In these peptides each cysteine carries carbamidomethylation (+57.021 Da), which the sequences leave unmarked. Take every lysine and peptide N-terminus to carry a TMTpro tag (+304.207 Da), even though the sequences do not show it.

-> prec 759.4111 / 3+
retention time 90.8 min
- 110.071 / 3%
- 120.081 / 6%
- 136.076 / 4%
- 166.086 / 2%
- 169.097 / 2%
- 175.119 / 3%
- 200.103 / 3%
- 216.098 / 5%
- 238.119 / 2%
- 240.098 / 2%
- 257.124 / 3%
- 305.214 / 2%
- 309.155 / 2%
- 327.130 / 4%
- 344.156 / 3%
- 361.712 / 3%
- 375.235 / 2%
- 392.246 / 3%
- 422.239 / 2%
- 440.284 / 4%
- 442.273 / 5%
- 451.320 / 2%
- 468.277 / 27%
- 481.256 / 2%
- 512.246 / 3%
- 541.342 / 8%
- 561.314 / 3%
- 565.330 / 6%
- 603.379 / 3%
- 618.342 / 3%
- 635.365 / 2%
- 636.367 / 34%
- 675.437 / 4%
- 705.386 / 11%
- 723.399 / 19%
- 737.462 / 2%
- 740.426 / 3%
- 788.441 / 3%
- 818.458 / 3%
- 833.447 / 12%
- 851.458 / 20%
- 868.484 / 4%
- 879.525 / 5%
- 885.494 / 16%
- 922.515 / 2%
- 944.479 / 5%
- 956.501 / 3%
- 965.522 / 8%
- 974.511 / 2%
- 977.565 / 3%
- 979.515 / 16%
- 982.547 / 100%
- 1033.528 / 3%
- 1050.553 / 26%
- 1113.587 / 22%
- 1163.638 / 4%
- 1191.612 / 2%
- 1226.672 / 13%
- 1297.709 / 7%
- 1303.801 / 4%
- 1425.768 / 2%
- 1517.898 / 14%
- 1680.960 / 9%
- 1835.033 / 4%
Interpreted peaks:
y(8): 982.55
b(3): 636.37
b(1): 468.28
b(7): 1050.55
y(9): 1113.59
b(5): 851.46
b(4): 723.40
b(6): 979.52
y(7): 885.49
y(10): 1226.67
b(5)-H2O: 833.45
b(4)-H2O: 705.39
y(8)-NH3: 965.52
y(11): 1297.71
b(2): 565.33
internal SQ: 216.10
imm(Y): 136.08
b(8): 1163.64
a(1): 440.28
internal QQ: 257.12
y(6): 788.44
y(1): 175.12
b(7)-NH3: 1033.53
internal QA: 200.10
internal SQQ: 344.16
internal PASQQ: 512.25
y(4): 561.31
internal PA: 169.10
tag ion: 305.21
internal PPNL: 422.24
y(12): 1425.77
y(3): 375.24
internal PPN: 309.16
Peptide: YPASQQALMPPNLWSLR
Est. probability: 99%
Chemical formula: C98[13C]7H163N25[15N]2O27S; Precursor error: +0.3 ppm; Explained intensity: 77%; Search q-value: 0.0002; Protein: Brain-enriched guanylate kinase-associated protein (Begain, O88881); Position in protein: 400-416; Taxon: Rattus norvegicus; Precursor neutral mass: 2275.211 Da

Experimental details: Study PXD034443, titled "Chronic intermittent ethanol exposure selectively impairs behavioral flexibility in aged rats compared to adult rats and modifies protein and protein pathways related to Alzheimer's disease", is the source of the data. In terms of species, the sample is from Rattus norvegicus. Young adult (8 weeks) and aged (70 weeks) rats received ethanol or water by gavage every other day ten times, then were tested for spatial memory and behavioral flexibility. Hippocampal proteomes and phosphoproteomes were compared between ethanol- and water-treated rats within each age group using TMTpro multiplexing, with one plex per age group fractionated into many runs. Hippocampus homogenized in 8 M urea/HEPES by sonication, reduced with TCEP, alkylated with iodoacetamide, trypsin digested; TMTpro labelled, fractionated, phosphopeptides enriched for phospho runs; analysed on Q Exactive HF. The sample: material: hippocampus; time: young adult (8 weeks old at start); tmt mix: ethanol gavage and water gavage rats; fraction: 17. Enzyme: trypsin. Spectrometer: Q Exactive HF.